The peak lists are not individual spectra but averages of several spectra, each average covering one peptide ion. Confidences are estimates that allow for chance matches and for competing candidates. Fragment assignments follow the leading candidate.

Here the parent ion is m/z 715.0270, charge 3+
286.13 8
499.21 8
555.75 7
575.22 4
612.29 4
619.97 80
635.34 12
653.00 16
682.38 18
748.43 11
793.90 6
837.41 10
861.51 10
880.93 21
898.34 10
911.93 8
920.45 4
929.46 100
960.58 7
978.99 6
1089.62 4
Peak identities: b3 at 286.13 | int. PSSTSD at 575.22 | y17+++ at 619.97 | y5 at 635.34 | y18+++ at 653.00 | y6 at 748.43 | y14++ at 793.90 | y15++ at 837.41 | y7 at 861.51 | y16++ at 880.93 | y17-H2O++ at 920.45 | y17++ at 929.46 | y8 at 960.58 | y18++ at 978.99 | y9 at 1089.62
Top candidate: ADVPSSTSDGHEVLLFEALR, 99%
PTMs: none | Monoisotopic mass: 2142.0593 Da | Bonds covered: 10 of 19 | Order not fixed by the main ion series: A1-D2, T7-H11, F16-R20

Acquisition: The sample was prepared from Zea mays. Fragmentation technique: CID.